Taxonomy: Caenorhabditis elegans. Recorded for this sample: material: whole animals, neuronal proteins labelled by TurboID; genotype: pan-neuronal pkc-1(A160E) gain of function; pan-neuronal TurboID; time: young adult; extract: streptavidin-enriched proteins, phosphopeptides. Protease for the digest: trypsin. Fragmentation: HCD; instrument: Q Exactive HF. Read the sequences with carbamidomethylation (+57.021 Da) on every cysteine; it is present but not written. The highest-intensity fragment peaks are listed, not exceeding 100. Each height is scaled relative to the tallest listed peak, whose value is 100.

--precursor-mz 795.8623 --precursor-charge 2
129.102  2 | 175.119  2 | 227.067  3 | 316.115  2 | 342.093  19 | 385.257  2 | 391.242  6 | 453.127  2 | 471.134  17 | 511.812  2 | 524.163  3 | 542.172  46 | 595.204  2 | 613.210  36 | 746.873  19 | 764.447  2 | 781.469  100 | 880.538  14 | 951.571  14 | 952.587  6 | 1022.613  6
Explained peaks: 175.12 = y1, 385.26 = y3, 781.47 = y7, 391.24 = y7^2, 880.54 = y8, 951.57 = y9, 1022.61 = y10, 511.81 = y10^2, 764.45 = y7-NH3, 227.07 = b2-H3PO4, 342.09 = b3-H3PO4, 471.13 = b4-H3PO4, 542.17 = b5-H3PO4, 613.21 = b6-H3PO4, 746.87 = precursor-H3PO4^2, 316.12 = DEA internal
Proposed peptide: [Acetyl]-S[Phospho]DDEAAVPGNKPIR
ID confidence: confident, 99%
Other possibilities: none found
Modified residues: acetylation on the N-terminus and phosphorylation on S1
Elemental formula: C63H104N19O27P
Calculated monoisotopic mass: 1589.7087 Da
Matched intensity: 95%
Backbone bonds with an ion: 6 of 13
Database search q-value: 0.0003
Organism: Caenorhabditis elegans
Neutral mass: 1589.710 Da
Stretches of unproven order: S1-E4, P8-K11, P12-I13